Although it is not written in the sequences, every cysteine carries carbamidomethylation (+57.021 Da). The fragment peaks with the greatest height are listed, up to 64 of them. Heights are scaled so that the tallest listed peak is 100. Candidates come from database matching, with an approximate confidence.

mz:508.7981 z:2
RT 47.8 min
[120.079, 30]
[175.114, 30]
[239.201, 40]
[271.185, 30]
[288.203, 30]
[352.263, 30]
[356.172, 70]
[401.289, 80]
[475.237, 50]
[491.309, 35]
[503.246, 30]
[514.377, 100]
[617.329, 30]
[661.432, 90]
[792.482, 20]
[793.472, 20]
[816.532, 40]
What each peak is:
288.203,y2 +LR
401.289,y3 +I
514.377,y4 +I
661.432,y5 +F
792.482,y6 +M
120.079,imm(F)
Top hit: (-17.03)-QLMFIILR
How sure: 99%
Modified residues: cyclisation to pyroglutamate on the N-terminus | Precursor mass error: -7.1 ppm | Explained intensity: 46% | Bonds covered: 5 of 7

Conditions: Derived from Taenia hydatigena. Protein cleavage by trypsin. Instrument of acquisition: TripleTOF 5600.